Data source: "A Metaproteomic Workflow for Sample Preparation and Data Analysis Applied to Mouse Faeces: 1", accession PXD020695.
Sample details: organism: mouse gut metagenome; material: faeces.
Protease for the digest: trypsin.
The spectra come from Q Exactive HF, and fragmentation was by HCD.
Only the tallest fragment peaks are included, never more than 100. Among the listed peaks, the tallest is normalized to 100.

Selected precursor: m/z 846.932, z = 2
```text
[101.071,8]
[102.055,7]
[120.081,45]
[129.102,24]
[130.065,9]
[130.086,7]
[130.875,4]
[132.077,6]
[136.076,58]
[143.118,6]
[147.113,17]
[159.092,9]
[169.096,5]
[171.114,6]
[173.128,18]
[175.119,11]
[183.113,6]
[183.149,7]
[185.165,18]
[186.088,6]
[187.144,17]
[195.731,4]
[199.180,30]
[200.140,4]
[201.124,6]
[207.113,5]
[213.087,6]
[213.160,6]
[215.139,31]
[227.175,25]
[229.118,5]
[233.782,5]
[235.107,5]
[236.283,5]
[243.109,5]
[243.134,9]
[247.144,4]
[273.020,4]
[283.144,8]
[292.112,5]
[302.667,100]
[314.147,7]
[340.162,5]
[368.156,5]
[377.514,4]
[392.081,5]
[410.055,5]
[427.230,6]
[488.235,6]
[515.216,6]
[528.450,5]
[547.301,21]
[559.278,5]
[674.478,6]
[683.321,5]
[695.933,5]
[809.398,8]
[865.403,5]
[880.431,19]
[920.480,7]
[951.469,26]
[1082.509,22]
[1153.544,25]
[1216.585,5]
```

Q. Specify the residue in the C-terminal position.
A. Arginine (R).

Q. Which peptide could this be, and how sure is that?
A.
  ILANQAMAAFDAAVMR | 99%

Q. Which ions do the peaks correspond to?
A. imm Q 101.071 | imm F 120.081 | y1 175.119 | a2 199.180 | b2 227.175 | int ANQ 314.147 | int LANQ 427.230 | y5 547.301 | y7 809.398 | y8 880.431 | y9 951.469 | y10 1082.509 | y11 1153.544